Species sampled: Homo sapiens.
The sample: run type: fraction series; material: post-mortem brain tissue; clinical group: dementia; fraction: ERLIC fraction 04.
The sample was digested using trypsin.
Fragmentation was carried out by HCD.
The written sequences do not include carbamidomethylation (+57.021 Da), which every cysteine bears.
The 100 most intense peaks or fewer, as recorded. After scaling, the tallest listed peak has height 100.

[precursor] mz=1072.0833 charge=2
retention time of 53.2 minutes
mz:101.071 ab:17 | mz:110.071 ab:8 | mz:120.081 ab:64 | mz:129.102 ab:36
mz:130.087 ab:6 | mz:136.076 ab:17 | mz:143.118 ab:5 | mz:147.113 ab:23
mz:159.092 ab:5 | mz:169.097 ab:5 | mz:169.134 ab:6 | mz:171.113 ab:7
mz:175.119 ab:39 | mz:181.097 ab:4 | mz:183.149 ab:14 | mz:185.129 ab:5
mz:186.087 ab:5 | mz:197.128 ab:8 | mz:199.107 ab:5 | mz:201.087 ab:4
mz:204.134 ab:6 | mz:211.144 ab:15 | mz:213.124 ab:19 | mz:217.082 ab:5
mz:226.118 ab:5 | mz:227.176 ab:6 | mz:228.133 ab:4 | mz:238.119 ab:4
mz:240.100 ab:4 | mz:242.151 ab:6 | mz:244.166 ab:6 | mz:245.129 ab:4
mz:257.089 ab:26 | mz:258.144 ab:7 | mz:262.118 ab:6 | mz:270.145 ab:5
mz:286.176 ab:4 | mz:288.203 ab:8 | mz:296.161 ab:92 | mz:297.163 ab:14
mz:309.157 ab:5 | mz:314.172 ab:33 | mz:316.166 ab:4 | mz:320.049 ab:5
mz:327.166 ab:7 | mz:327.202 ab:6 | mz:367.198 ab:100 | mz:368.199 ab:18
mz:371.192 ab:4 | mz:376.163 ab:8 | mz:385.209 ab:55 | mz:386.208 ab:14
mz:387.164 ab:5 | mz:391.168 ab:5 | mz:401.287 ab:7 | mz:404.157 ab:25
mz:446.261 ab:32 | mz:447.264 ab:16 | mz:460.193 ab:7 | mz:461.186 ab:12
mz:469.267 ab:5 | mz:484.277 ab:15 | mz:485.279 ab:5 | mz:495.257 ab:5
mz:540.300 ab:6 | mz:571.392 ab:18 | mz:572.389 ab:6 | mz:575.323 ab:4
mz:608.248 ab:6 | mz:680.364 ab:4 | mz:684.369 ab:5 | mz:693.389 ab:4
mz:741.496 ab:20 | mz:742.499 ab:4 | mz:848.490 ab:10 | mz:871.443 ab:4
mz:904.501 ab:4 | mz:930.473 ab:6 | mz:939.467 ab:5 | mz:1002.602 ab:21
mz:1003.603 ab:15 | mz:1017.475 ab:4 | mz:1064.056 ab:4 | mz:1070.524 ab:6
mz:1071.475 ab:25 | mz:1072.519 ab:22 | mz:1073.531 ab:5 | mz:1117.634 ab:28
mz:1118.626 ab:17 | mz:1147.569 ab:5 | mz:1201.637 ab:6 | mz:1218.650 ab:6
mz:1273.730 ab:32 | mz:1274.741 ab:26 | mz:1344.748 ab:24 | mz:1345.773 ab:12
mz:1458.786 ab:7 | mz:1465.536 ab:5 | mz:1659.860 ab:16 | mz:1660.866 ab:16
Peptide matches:
1. (+42.01)-GLTAVSNNAGVDNFGLGLLLR: 99%
Modifications: acetylation on the N-terminus
Elemental formula: C94H155N27O30
Theoretical neutral mass: 2142.1433 Da
Error: +4.1 ppm
Matched intensity: 57%
Precursor neutral mass: 2142.152 Da
Peak assignments: 120.081 (immonium F), 143.118 (internal AV-CO), 171.113 (internal AV), 175.119 (y1), 185.129 (a2), 186.087 (internal NA), 213.124 (b2), 227.176 (internal LL), 228.133 (internal AGV), 258.144 (internal AVS), 262.118 (internal NF), 286.176 (a3), 288.203 (y2), 296.161 (b3-H2O), 297.163 (b3-H2O M+1), 314.172 (b3), 367.198 (b4-H2O), 368.199 (b4-H2O M+1), 385.209 (b4), 386.208 (b4 M+1), 387.164 (internal SNNA), 401.287 (y3), 484.277 (b5), 485.279 (b5 M+1), 571.392 (y5), 741.496 (y7), 742.499 (y7 M+1), 1002.602 (y9), 1003.603 (y9 M+1), 1117.634 (y10), 1273.730 (y12), 1274.741 (y12 M+1), 1344.748 (y13), 1458.786 (y14), 1659.860 (y16), 1660.866 (y16 M+1)